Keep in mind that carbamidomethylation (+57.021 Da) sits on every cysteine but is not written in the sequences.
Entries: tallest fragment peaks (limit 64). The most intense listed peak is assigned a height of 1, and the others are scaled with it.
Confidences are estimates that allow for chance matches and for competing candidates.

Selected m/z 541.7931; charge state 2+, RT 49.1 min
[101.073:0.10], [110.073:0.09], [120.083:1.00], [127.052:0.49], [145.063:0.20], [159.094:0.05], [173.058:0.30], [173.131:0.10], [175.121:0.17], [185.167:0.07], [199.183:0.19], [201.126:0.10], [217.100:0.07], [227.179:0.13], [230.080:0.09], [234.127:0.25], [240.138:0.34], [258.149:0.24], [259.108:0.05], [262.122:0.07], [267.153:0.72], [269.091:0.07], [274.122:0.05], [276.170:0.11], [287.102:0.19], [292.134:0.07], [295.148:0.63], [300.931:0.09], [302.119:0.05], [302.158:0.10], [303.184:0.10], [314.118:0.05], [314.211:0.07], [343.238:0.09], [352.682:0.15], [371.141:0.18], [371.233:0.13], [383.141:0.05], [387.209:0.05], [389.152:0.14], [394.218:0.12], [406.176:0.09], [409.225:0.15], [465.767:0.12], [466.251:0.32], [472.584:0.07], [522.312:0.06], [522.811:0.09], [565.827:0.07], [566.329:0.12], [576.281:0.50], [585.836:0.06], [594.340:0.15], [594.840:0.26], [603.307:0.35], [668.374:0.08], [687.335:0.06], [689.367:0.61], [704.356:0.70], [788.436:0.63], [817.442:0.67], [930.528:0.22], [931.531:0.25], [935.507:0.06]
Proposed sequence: FFVLGNETR (0.99)
PTMs: none | Molecular formula: C50H75N13O14 | Calculated mass: 1081.5556 Da | Intensity explained: 35% | Bond coverage: 6 of 8 | Source protein: Glutathione biosynthesis bifunctional protein GshAB (gshAB, A0AAW8R9R6) | Residues: 580-588 | Organism: Carnobacterium divergens | Observed mass: 1081.572 Da | Order taken from the database: G5-E7
Annotated peaks: {"immonium F": 120.08, "y1": 175.12, "a2": 267.15, "y2": 276.17, "b2": 295.15, "b3": 394.22, "y5": 576.28, "y6": 689.37, "y7": 788.44, "y8": 935.51}
Probably mixed in: GDNFGSLIITHYQR (3+), giving b2 173.06, b3 287.10, y2 303.18, y4 603.31, y5 704.36, y6 817.44, y7 930.53

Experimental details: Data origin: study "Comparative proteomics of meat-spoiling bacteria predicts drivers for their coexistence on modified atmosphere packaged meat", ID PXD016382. Recorded for this sample: material: bacterial cells; medium: meat simulation medium; time: exponential growth phase. enzyme=trypsin. Recorded with HCD fragmentation (instrument: Q Exactive HF-X).